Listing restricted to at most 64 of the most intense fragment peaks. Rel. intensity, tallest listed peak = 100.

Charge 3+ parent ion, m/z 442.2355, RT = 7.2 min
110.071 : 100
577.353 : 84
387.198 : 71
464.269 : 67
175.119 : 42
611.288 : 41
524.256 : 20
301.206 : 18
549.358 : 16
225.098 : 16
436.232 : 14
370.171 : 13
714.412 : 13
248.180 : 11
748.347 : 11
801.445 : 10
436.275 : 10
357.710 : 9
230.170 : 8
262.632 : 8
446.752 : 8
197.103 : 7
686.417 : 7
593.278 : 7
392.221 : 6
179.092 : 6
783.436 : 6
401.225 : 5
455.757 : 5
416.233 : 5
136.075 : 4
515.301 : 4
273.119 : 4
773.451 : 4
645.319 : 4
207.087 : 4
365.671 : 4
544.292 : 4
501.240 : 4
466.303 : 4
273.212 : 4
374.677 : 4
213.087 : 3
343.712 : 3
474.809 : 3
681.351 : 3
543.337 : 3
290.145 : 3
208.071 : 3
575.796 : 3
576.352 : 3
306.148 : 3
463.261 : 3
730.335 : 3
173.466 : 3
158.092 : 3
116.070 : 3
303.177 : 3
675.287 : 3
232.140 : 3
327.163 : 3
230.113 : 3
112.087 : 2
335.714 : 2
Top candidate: (tmt)-AYLHSHPDR
Match confidence: 0.99
PTMs: a TMT 6/10/11-plex tag on the N-terminus
Formula: C56[13C]4H90N17[15N]O16
Calculated mass: 1323.6887 Da
Matched intensity: 87%
Cleavages seen: 8 of 8
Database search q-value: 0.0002
Fragment ions:
| m/z | ion |
|---|---|
| 175.119 | y1+ |
| 290.145 | y2+ |
| 387.198 | y3+ |
| 524.256 | y4+ |
| 262.632 | y4++ |
| 611.288 | y5+ |
| 306.148 | y5++ |
| 748.347 | y6+ |
| 374.677 | y6++ |
| 301.206 | b1+ |
| 464.269 | b2+ |
| 577.353 | b3+ |
| 714.412 | b4+ |
| 357.710 | b4++ |
| 801.445 | b5+ |
| 401.225 | b5++ |
| 575.796 | b8++ |
| 158.092 | y1-NH3+ |
| 273.119 | y2-NH3+ |
| 370.171 | y3-NH3+ |
| 593.278 | y5-H2O+ |
| 730.335 | y6-H2O+ |
| 365.671 | y6-H2O++ |
| 783.436 | b5-H2O+ |
| 392.221 | b5-H2O++ |
| 273.212 | a1+ |
| 436.275 | a2+ |
| 549.358 | a3+ |
| 686.417 | a4+ |
| 773.451 | a5+ |
| 436.232 | prec-H2O+++ |
| 197.103 | internal HS-CO |
| 207.087 | internal HS-H2O |
| 213.087 | internal PD |
| 225.098 | internal HS |
| 110.071 | immonium H |
| 112.087 | immonium R-NH3 |
| 136.075 | immonium Y |
| 230.170 | intact tag |

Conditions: Source species: Thermochaetoides thermophila. Recorded for this sample: strain: CGMCC 3.17990; material: mycelium; medium: CCM medium; time: 3 days growth; temperature: 30, 50 and 55 °C mixed in one TMT set; fraction: 3. The protease used was trypsin. The spectra come from Q Exactive Plus, and fragmentation was by HCD.